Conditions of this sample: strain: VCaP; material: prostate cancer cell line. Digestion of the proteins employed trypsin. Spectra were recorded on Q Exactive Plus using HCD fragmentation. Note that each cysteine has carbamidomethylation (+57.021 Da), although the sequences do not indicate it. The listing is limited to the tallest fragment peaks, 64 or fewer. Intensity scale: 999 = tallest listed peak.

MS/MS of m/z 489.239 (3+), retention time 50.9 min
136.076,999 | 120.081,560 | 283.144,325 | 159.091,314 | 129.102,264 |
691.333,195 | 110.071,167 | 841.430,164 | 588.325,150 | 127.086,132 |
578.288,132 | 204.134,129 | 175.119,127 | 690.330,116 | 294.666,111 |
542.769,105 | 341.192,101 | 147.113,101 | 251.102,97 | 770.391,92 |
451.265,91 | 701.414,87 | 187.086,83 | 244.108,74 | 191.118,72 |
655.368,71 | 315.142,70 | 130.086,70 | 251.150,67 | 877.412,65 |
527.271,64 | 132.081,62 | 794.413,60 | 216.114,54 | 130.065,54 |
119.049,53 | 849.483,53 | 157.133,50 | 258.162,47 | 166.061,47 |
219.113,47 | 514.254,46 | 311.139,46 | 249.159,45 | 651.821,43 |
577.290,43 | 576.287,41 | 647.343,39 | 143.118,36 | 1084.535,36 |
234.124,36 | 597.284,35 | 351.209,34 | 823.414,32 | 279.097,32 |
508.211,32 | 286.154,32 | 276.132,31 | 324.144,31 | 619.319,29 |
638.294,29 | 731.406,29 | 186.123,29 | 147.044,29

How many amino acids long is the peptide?
Residues: 12.

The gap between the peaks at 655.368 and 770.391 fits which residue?
Observed 115.023, residue mass 115.027, matched to aspartate (D).

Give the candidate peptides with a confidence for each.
{"YFAGWADKWHGK": "very high"}

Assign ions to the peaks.
147.113 (y1); 204.134 (y2); 341.192 (y3); 527.271 (y4); 655.368 (y5); 770.391 (y6); 841.430 (y7); 514.254 (y8(2+)); 1084.535 (y9); 542.769 (y9(2+)); 578.288 (y10(2+)); 651.821 (y11(2+)); 311.139 (b2); 129.102 (y1-H2O); 130.086 (y1-NH3); 186.123 (y2-H2O); 823.414 (y7-H2O); 283.144 (a2); 191.118 (int(FA-CO)); 216.114 (int(GW-CO)); 219.113 (int(FA)); 244.108 (int(GW)); 276.132 (int(FAG)); 315.142 (int(AGW)); 324.144 (int(WH)); 110.071 (immonium H); 120.081 (immonium F); 136.076 (immonium Y); 159.091 (immonium W)

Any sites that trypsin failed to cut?
The sequence shows 1: after K8.

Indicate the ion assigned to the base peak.
m/z 136.076 corresponds to immonium Y, i.e. the immonium ion of tyrosine.

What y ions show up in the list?
y1, y2, y3, y4, y5, y6, y7, y8, y9, y10 and y11.